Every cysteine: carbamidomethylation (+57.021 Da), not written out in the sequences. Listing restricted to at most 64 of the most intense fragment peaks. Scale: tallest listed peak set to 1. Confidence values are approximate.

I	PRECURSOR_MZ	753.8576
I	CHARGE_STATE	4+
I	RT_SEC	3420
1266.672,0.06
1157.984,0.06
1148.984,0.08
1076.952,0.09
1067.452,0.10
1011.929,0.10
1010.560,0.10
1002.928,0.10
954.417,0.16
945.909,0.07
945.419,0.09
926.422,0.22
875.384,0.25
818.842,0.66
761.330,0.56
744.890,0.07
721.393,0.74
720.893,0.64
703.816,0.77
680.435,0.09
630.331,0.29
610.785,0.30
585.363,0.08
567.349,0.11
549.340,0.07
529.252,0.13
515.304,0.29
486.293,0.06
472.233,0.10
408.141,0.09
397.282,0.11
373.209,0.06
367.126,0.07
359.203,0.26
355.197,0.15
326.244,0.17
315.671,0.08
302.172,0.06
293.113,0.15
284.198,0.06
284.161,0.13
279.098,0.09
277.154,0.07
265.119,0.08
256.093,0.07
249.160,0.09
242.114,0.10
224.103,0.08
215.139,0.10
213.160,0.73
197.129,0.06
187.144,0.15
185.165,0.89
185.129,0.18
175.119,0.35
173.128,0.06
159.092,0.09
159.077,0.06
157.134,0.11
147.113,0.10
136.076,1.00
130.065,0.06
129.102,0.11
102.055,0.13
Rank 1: LVIASTLYEDGTLDDGEYNPTDDRPSR
Probability correct: 0.99
PTMs: none
Formula: C128H198N34O50
Theoretical neutral mass: 3011.3996 Da
Matched intensity: 78%
Bond coverage: 18 of 26
Source protein: DNA-directed RNA polymerases I, II, and III subunit RPABC3 (POLR2H, P52434)
Position in protein: 58-84
Precursor neutral mass: 3011.401 Da
Order not fixed by the main ion series: L1-V2, S5-T6, Y8-E9, G11-T12, G16-E17, P20-D22, P25-S26
Marked peaks: 102.055 is immonium E; 136.076 is immonium Y; 157.134 is int. IA-28; 159.077 is int. AS; 175.119 is y1; 185.129 is int. IA; 185.165 is a2; 187.144 is int. TL-28; 197.129 is int. TL-18; 213.160 is b2; 215.139 is int. TL; 249.160 is int. LY-28; 265.119 is int. YE-28; 277.154 is int. LY; 284.161 is int. STL-18; 284.198 is int. VIA; 293.113 is int. YE; 302.172 is int. STL; 315.671 is y5^2+; 326.244 is b3; 359.203 is y3; 373.209 is int. IAST; 397.282 is b4; 408.141 is int. YED; 472.233 is y8^2+; 515.304 is y4; 529.252 is y9^2+; 567.349 is b6-18; 585.363 is b6; 610.785 is y10^2+; 630.331 is y5; 680.435 is b7-18; 703.816 is y12^2+; 761.330 is y13^2+; 818.842 is y14^2+; 875.384 is y15^2+; 926.422 is y8-17; 945.419 is y17-18^2+; 945.909 is y17-17^2+; 954.417 is y17^2+; 1002.928 is y18-18^2+; 1011.929 is y18^2+; 1067.452 is y19-18^2+; 1148.984 is y20-18^2+; 1157.984 is y20^2+

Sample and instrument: Organism: Homo sapiens. Sample conditions: strain: HEK293T; material: nuclear extract pull-down; extract: mononucleosome pull-down, in-gel digest; bait: H2AK119ub1 mononucleosome and unmodified H2A mononucleosome mixed. The enzyme used for digestion was trypsin. For these measurements the instrument was Q Exactive and fragmentation was done by HCD.